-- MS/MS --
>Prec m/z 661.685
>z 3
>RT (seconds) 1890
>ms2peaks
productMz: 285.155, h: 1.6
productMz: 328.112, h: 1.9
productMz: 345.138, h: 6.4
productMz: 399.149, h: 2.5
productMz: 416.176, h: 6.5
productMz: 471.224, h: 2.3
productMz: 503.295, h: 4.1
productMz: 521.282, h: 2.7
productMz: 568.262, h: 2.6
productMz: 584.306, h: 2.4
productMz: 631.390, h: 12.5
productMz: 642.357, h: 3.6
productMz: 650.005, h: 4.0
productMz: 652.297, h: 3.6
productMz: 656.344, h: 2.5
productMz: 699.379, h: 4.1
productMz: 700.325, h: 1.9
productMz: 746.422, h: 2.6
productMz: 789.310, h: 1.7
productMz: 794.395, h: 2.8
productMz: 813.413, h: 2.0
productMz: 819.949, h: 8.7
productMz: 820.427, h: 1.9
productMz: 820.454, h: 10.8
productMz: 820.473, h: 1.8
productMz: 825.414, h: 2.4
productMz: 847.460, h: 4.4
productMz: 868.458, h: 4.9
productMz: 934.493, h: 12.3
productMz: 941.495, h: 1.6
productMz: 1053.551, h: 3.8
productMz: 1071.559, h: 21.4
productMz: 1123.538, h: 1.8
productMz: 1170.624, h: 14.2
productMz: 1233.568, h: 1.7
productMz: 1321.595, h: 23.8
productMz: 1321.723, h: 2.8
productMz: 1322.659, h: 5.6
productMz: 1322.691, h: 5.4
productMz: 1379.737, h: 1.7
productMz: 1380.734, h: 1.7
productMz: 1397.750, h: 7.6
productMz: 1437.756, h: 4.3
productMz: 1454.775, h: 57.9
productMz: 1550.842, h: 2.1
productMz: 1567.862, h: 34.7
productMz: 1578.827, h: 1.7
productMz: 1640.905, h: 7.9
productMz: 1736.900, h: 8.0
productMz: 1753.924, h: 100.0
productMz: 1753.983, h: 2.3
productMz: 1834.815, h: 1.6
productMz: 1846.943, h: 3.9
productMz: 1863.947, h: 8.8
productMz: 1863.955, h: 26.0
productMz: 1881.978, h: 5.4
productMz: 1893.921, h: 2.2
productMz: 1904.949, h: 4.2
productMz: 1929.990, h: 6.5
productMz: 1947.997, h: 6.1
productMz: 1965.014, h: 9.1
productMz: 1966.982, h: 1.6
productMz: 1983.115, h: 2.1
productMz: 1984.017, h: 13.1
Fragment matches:
285.155 internal-LGN
328.112 b3-NH3
345.138 b3
399.149 b4-NH3
416.176 b4
503.295 y5
631.390 y6
642.357 y12^2+
699.379 y13^2+
700.325 b7
746.422 y7
813.413 b8
819.949 y16^2+
820.454 y16^2+ isotope
847.460 y8
868.458 y17-H2O^2+
934.493 y9
941.495 y18^2+
1053.551 y10-H2O
1071.559 y10
1170.624 y11
1379.737 y13-H2O
1380.734 y13-NH3
1397.750 y13
1437.756 y14-NH3
1454.775 y14
1550.842 y15-NH3
1567.862 y15
1736.900 y17-NH3
1753.924 y17
1863.955 y18-H2O
1881.978 y18
What it could be:
#1 TQDALGNIVHSTDKGGTIR, confident
Modifications: none; Monoisotopic mass: 1982.0181 Da; Organism: Chryseobacterium nematophagum; Measured neutral mass: 1982.033 Da

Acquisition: Taxon: Chryseobacterium nematophagum. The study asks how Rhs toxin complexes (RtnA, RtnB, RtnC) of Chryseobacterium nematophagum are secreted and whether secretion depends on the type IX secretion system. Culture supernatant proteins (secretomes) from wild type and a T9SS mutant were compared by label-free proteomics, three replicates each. Sample details: material: culture supernatant (secreted proteins); time: overnight culture; extract: TCA precipitation. The protease used was trypsin. Mass spectrometer used: timsTOF HT.